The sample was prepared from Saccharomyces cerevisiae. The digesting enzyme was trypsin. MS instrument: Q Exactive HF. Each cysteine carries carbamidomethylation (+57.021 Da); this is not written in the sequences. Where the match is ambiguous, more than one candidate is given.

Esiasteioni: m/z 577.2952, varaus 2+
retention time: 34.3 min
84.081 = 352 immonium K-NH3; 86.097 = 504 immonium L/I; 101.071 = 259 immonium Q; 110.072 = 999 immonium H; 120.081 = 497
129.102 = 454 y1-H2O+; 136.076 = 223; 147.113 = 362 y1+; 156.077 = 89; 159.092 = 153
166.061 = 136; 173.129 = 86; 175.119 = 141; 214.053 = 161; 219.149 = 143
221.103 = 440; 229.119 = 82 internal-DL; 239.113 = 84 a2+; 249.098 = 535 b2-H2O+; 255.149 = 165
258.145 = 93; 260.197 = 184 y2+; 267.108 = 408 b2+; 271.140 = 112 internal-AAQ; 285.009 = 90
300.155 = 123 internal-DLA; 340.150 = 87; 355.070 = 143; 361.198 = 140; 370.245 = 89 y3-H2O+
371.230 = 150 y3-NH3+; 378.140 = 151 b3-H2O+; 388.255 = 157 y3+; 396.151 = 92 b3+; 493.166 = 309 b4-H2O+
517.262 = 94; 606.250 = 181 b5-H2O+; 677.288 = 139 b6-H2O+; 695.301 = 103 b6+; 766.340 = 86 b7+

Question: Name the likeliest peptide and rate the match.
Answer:
1. EHEDLAAQLK	high

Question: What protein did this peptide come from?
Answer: Intracellular protein transport protein USO1 (USO1, P25386), residues 1153 to 1162.